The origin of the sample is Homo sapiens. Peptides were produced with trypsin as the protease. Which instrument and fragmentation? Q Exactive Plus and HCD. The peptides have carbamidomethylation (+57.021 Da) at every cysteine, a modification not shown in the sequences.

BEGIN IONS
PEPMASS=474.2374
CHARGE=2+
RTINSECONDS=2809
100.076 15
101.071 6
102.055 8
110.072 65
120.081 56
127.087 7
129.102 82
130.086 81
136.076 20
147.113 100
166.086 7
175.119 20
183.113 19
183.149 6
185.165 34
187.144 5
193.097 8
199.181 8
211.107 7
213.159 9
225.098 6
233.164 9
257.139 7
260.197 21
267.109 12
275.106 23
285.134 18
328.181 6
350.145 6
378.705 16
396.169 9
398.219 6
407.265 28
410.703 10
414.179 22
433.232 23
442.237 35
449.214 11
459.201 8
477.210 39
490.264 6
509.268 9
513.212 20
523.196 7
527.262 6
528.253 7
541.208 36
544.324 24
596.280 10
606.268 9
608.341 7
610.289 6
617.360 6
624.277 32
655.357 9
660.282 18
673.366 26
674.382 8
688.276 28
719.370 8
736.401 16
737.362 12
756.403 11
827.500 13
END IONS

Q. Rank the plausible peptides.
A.
* (fo)-VM(ox)EHFIK (confidence 90%)

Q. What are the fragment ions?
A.
- y1, 147.113
- y1-H2O, 129.102
- y1-NH3, 130.086
- immonium H, 110.072
- immonium F, 120.081
- b4-CH4SO, 477.210
- b4, 541.208
- prec-CH4SO 2+, 442.237
- b5-CH4SO, 624.277
- b5, 688.276
- y3, 407.265
- y5, 673.366
- y4, 544.324
- b2, 275.106
- int EHF, 414.179
- y2, 260.197
- a4, 513.212
- a5, 660.282
- int HF, 285.134
- y6-CH4SO 2+, 378.705
- a1, 100.076
- b6-CH4SO, 737.362
- int EH, 267.109
- y6-CH4SO, 756.403
- y6 2+, 410.703
- y5-H2O, 655.357
- int EHF-H2O, 396.169
- immonium E, 102.055
- b4-H2O, 523.196
- int HF-CO, 257.139
- b2-CH4SO, 211.107
- int EHFI, 527.262
- y5-H2O 2+, 328.181
- int HFI, 398.219

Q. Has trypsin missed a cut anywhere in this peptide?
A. None present.